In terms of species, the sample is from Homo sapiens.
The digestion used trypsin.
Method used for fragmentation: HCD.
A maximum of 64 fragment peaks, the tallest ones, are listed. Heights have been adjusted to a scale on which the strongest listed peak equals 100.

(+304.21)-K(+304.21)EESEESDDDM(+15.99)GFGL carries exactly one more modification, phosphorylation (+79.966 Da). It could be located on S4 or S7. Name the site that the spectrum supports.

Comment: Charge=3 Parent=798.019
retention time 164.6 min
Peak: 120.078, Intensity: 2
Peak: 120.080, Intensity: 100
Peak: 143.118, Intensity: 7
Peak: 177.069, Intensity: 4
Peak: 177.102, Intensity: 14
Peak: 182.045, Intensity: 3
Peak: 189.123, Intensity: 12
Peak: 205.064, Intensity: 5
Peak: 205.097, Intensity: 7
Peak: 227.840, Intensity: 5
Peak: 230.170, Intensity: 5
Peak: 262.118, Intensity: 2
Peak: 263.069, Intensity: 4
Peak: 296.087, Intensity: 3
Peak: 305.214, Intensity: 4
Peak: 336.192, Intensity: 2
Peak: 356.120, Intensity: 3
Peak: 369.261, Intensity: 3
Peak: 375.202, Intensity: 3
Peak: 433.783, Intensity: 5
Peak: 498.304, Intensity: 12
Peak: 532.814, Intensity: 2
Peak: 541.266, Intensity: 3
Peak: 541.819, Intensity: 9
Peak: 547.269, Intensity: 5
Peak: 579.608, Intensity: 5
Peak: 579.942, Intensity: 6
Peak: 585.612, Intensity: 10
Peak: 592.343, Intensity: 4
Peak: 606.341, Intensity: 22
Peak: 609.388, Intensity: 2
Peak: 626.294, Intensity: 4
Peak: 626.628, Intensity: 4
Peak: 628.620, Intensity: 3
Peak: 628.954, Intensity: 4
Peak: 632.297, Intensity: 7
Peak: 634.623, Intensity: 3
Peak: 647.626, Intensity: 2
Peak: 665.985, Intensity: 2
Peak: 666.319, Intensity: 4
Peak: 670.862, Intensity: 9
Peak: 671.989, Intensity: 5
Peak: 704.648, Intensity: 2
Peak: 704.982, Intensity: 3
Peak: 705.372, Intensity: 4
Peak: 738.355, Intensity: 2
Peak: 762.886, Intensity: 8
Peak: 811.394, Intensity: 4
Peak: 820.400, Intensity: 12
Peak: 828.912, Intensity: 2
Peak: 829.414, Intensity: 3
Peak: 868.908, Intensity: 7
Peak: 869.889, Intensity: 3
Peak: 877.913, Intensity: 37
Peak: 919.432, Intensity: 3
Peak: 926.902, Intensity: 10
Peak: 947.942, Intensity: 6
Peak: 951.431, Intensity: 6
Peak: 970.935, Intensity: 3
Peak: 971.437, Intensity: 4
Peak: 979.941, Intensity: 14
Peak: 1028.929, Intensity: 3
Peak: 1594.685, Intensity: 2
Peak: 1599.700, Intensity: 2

Answer: S7 ((+304.21)-K(+304.21)EESEES(+79.97)DDDM(+15.99)GFGL). A modification at S7 accounts for b4^2 at 541.819, b5^2 at 606.341 and b6^2 at 670.862, whereas one at S4 does not.

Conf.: 0.99
Annotated peaks: 120.080 is imm(F) | 177.069 is int. M(+15.99)G-CO | 177.102 is int. GF-CO | 189.123 is y2 | 205.064 is int. M(+15.99)G | 205.097 is int. GF | 262.118 is int. GFG | 263.069 is int. DM(+15.99) | 305.214 is cleaved tag | 336.192 is y3 | 369.261 is b1^2 | 375.202 is y4-H2O | 433.783 is b2^2 | 498.304 is b3^2 | 532.814 is b4-H2O^2 | 541.819 is b4^2 | 606.341 is b5^2 | 670.862 is b6^2 | 705.372 is b7-H3PO4^2 | 762.886 is b8-H3PO4^2 | 820.400 is b9-H3PO4^2 | 877.913 is b10-H3PO4^2 | 926.902 is b10^2 | 951.431 is b11-H3PO4^2 | 979.941 is b12-H3PO4^2 | 1028.929 is b12^2